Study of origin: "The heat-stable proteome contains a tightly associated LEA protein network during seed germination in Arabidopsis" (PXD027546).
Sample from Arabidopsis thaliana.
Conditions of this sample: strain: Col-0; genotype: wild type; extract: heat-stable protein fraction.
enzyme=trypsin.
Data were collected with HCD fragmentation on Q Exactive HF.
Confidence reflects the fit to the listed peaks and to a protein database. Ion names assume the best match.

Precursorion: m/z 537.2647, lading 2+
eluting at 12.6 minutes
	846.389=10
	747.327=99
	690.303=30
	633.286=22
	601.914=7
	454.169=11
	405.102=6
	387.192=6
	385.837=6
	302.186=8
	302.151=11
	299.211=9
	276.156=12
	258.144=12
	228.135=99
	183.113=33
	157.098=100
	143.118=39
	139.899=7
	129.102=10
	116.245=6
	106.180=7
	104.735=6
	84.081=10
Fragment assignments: y2 +EK 276.156, y7 633.286, y8 +G 690.303, y9 +G 747.327, y10 +V 846.389, b2 +VG 157.098, b3 +A 228.135, y2-H2O 258.144, y3-H2O 387.192, a2 129.102, immonium K-NH3 84.081
Putative IDs:
1. VGAVGGGGGGEEK - 99%
Calculated monoisotopic mass: 1072.5149 Da
Mass error: -0.1 ppm
Bond coverage: 6 of 12
Termini: one end was not made by the enzyme
Residues whose order the peaks leave open: V1-G2, G7-E11, E12-K13